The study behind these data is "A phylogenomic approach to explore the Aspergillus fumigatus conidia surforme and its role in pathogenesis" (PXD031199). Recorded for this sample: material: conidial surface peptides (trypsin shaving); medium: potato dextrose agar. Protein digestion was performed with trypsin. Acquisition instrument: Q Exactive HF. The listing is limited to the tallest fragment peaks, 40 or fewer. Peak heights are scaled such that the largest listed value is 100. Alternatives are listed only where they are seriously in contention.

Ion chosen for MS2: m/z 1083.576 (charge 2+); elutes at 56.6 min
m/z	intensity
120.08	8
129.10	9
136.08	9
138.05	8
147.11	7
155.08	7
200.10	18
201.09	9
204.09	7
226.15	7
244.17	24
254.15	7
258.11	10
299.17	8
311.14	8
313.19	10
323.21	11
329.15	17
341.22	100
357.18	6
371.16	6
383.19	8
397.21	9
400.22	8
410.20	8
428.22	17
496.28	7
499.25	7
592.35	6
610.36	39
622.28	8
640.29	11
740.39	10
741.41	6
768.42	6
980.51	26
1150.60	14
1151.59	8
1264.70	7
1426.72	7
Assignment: AGAEVAQLYLGLPDSAPATPPK, 0.50; AGAEVAQLYIGLPDSAPATPPK, 0.50
The sequence fits with Ile and with Leu.
Observed mass: 2165.137 Da
Ions assigned (top candidate):
- 129.10: y1-18
- 136.08: immonium Y
- 147.11: y1
- 200.10: b3
- 201.09: internal-AE
- 226.15: y2-18
- 244.17: y2
- 258.11: internal-GAE
- 299.17: internal-VAQ
- 311.14: b4-18
- 313.19: internal-AQL
- 323.21: y3-18
- 329.15: b4
- 341.22: y3
- 357.18: internal-GAEV
- 371.16: internal-PDSA
- 383.19: internal-GLPD
- 400.22: a5
- 410.20: b5-18
- 428.22: b5
- 496.28: y5-17
- 499.25: b6
- 592.35: y6-18
- 610.36: y6
- 740.39: b8
- 768.42: y8
- 980.51: y10
- 1150.60: y12